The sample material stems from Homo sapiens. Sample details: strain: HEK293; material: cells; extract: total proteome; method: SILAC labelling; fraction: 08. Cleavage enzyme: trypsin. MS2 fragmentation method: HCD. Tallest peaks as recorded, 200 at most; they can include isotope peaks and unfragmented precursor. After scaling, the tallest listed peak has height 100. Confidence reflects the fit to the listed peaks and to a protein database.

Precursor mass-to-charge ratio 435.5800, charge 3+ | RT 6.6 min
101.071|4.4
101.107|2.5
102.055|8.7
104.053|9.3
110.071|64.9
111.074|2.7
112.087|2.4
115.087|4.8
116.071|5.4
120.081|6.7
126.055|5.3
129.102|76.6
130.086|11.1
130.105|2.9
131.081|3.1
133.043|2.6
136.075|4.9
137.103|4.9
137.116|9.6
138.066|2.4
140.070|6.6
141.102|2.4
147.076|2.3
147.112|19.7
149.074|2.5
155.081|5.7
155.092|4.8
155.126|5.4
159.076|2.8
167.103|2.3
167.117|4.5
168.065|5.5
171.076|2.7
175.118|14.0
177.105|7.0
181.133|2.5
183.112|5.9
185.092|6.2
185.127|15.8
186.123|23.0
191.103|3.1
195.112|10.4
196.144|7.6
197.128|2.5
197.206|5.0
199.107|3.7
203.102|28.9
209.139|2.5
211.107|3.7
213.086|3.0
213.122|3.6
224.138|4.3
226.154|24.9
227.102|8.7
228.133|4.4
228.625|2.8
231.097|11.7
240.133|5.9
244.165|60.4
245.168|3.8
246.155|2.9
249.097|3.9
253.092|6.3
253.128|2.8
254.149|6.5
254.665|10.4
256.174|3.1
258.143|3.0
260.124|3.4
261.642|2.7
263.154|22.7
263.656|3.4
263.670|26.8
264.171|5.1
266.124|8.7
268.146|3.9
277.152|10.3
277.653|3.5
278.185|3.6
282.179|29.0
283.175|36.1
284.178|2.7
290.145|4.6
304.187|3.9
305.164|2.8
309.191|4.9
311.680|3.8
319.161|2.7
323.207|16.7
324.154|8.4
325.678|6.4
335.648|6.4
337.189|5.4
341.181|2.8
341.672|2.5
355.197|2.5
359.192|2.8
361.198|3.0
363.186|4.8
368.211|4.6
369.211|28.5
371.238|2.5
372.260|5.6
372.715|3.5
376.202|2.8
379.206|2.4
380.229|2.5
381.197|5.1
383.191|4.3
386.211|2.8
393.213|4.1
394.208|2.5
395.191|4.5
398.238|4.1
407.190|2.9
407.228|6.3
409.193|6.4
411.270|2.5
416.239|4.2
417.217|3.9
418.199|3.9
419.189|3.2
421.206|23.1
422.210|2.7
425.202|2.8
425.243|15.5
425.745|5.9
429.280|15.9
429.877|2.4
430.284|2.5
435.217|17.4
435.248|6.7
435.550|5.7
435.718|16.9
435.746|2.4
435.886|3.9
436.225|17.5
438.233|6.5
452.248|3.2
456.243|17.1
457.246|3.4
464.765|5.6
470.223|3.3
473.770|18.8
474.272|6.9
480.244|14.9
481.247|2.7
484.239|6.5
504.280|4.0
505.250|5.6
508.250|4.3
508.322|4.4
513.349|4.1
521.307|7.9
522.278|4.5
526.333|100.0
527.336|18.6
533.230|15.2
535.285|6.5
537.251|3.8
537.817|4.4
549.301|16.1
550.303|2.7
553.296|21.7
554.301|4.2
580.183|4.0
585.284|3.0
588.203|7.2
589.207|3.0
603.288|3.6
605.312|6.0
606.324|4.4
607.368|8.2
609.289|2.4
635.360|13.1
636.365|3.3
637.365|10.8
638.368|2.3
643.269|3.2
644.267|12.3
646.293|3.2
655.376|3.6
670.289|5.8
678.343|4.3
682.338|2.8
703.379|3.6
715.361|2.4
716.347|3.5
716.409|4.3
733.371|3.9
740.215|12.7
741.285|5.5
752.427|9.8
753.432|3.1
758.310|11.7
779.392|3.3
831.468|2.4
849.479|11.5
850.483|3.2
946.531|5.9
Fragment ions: 101.107 [imm K], 102.055 [imm E], 129.102 [y1-H2O], 130.086 [y1-NH3], 130.105 [y1-H2O iso1], 147.112 [y1], 203.102 [a2], 213.086 [b2-H2O], 226.154 [y2-H2O], 228.625 [b4++], 231.097 [b2], 244.165 [y2], 245.168 [y2 iso1], 263.670 [y5++], 264.171 [y5++ iso1], 268.146 [b5-H2O++], 277.152 [b5++], 277.653 [b5++ iso1], 283.175 [int(PGK)], 284.178 [int(PGK) iso1], 323.207 [int(KPP)], 324.154 [int(PPE)], 325.678 [b6++], 337.189 [int(EKP-H2O)], 341.181 [b3-H2O], 355.197 [int(EKP)], 359.192 [b3], 372.260 [y3], 380.229 [int(PGKP)], 381.197 [b7-H2O++], 411.270 [y4-H2O], 416.239 [y8-H2O++], 421.206 [int(PPPE)], 422.210 [int(PPPE) iso1], 425.243 [y8++], 425.745 [y8++ iso1], 429.280 [y4], 430.284 [y4 iso1], 438.233 [b4-H2O], 452.248 [int(EKPP)], 456.243 [b4], 457.246 [b4 iso1], 464.765 [y9-H2O++], 473.770 [y9++], 474.272 [y9++ iso1], 522.278 [b10-H2O++], 526.333 [y5], 527.336 [y5 iso1], 535.285 [b5-H2O], 537.817 [y10++], 553.296 [b5], 554.301 [b5 iso1], 606.324 [int(PPEPGK)], 637.365 [y6-H2O], 638.368 [y6-H2O iso1], 655.376 [y6], 752.427 [y7], 753.432 [y7 iso1], 779.392 [b7], 831.468 [y8-H2O], 849.479 [y8], 850.483 [y8 iso1], 946.531 [y9]
Call: TEKPPPEPGKPK - 0.90
Bond coverage: 10 of 11
Source protein: Histone-lysine N-methyltransferase NSD2 (NSD2, O96028)
Protein positions: 1338-1349
Taxon: Homo sapiens